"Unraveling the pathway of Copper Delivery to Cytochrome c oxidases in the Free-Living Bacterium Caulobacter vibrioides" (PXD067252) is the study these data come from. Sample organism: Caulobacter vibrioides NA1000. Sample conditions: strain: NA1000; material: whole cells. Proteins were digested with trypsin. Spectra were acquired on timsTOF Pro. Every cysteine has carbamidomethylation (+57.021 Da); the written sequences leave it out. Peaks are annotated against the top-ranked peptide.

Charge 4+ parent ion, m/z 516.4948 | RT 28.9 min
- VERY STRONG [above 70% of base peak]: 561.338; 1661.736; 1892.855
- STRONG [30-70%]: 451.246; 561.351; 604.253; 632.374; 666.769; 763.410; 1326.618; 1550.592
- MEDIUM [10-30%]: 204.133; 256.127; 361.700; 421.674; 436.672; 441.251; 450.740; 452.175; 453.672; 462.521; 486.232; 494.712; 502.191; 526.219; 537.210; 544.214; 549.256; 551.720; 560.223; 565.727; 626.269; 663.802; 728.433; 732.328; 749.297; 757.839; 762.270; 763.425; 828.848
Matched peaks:
  204.133 y2+
  450.740 y8++
  561.338 y5+
  632.374 y6+
  663.802 y11++
  732.328 y12++
  763.410 y7+
  1326.618 y11+
  1661.736 y14-NH3+
  1892.855 y16+
Match: GIDVQSHCEHHMAPFLGK - 90%
Calculated monoisotopic mass: 2061.9513 Da
Bonds covered: 8 of 17
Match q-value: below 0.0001
Source protein: GTP cyclohydrolase 1 (folE, Q9AAY3)
Organism: Caulobacter vibrioides